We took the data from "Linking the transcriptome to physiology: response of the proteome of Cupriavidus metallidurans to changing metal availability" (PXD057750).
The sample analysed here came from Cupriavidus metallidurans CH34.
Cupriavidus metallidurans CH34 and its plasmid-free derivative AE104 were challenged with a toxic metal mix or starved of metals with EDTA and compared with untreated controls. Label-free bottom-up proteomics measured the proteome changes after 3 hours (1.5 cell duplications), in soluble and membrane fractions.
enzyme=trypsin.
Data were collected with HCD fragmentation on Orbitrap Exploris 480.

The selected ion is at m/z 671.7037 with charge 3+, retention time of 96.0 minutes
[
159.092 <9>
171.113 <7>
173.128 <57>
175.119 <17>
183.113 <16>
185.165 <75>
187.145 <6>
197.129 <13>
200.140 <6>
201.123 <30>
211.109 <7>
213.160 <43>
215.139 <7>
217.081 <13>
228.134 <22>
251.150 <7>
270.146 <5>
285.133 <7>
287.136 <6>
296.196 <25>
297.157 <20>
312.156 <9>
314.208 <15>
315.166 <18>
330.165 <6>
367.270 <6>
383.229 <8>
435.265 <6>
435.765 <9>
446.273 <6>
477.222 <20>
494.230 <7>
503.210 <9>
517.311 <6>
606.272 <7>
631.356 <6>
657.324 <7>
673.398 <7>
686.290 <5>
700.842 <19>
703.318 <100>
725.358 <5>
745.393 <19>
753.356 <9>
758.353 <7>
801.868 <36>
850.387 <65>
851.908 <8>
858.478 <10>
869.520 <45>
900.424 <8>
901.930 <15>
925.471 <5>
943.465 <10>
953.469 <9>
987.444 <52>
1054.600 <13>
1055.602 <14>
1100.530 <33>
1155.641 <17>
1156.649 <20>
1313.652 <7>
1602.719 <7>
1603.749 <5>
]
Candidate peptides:
  VKSEVGEVDVLINNAGITR 90%
Mods: none
Molecular formula: C86H149N25O30
Monoisotopic mass: 2012.0902 Da
Error: -0.5 ppm
Backbone bonds with an ion: 7 of 18
Taxon: Cupriavidus metallidurans
Measured neutral mass: 2012.089 Da
Ions assigned: [(175.119, "y1"), (446.273, "y4"), (517.311, "y5"), (631.356, "y6"), (745.393, "y7"), (858.478, "y8"), (925.471, "b9-H2O"), (943.465, "b9"), (1155.641, "b11"), (1156.649, "b11 M+1")]
Apparently also in the isolation window: VLTVSDSGGVLHFPEGMNR, 3+, precursor 672.34. Ions: b2 213.160, b3 314.208, y4 477.222, y6 703.318, y7 850.387, y8 987.444, y9 1100.530